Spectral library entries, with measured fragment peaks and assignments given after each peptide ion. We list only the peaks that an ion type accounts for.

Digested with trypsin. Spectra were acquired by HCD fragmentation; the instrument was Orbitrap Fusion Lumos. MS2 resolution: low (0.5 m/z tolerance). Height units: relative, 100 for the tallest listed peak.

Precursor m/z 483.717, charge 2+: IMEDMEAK
218.35	29	y(2)
245.36	15	b(2)
329.41	7	y(3)-H2O
347.40	9	y(3)
460.34	2	y(4)-H2O
478.41	23	y(4)
479.34	7	y(4) isotope
576.35	7	y(5)-NH3
593.45	23	y(5)
594.43	7	y(5) isotope
704.46	17	y(6)-H2O
722.48	100	y(6)
723.35	46	y(6) isotope
835.42	2	y(7)-H2O
853.46	96	y(7)
854.32	57	y(7) isotope
Confidence in the match: 0.99

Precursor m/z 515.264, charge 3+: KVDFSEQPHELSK
234.15	12	y(2)
355.86	39	y(6) 2+
476.30	21	y(4)
527.97	23	y(9) 2+
534.90	13	b(9) 2+
599.53	31	b(10) 2+
601.55	25	y(10) 2+
613.36	21	y(5)
659.10	52	y(11) 2+
690.61	15	b(12)-H2O 2+
706.41	22	b(6)
708.55	34	y(12) 2+
710.41	100	y(6)
711.40	39	y(6) isotope
821.48	22	y(7)-NH3
967.50	12	y(8)
1054.59	25	y(9)
1055.57	17	y(9) isotope
Confidence in the match: 0.99

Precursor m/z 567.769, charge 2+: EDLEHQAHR
175.09	24	y(1)
383.23	23	y(3)
446.00	44	y(7) 2+
487.26	27	b(4)
511.37	47	y(4)
558.68	100	prec-H2O 2+
648.34	38	y(5)
777.46	22	y(6)
Confidence in the match: 0.99

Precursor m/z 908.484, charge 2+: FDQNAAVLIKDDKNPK
244.16	56	y(2)
358.20	25	y(3)
391.16	14	b(3)
486.39	30	y(4)
576.30	25	b(5)
601.41	32	y(5)
602.34	15	y(5) isotope
630.32	20	b(6)-NH3
647.27	24	b(6)
713.46	23	y(13) 2+
716.46	30	y(6)
729.36	15	b(7)-NH3
746.38	19	b(7)
777.73	30	y(14) 2+
787.09	17	b(14) 2+
827.48	14	y(7)-NH3
835.21	18	y(15) 2+
844.52	53	y(7)
845.59	22	y(7) isotope
899.91	30	prec-H2O 2+
957.56	43	y(8)
958.52	19	y(8) isotope
1070.64	100	y(9)
1071.71	32	y(9) isotope
1169.72	60	y(10)
1170.76	24	y(10) isotope
1240.74	53	y(11)
1241.86	30	y(11) isotope
1311.73	22	y(12)
1425.87	16	y(13)
1426.96	14	y(13) isotope
1554.91	16	b(14)-H2O
1572.86	22	b(14)
1573.90	18	b(14) isotope
Confidence in the match: 0.99

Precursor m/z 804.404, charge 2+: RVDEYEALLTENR
175.12	16	y(1)
289.17	28	y(2)
371.23	31	b(3)
795.83	100	prec-H2O 2+
816.50	13	y(7)
976.50	16	b(8)
1089.62	24	b(9)
1108.62	12	y(9)
1237.66	30	y(10)
1238.69	15	y(10) isotope
1319.71	25	b(11)
1320.79	12	b(11) isotope
Confidence in the match: 0.99

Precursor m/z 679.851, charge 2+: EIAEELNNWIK
215.16	99	a(2)
225.13	8	b(2)-H2O
243.11	30	b(2)
260.27	13	y(2)
296.16	20	b(3)-H2O
314.19	8	b(3)
415.17	12	a(4)
425.20	8	b(4)-H2O
446.28	13	y(3)
560.36	17	y(4)
657.42	14	a(6) or y(5)-NH3
674.39	34	y(5)
675.36	14	y(5) isotope
770.44	8	y(6)-NH3
787.53	52	y(6)
788.49	16	y(6) isotope
898.52	9	y(7)-H2O
899.47	10	y(7)-NH3
916.50	64	y(7)
917.49	28	y(7) isotope
1027.62	11	y(8)-H2O
1045.56	41	y(8)
1046.56	23	y(8) isotope
1099.61	9	b(9) or y(9)-NH3
1116.59	100	y(9)
1117.62	49	y(9) isotope
Confidence in the match: 0.99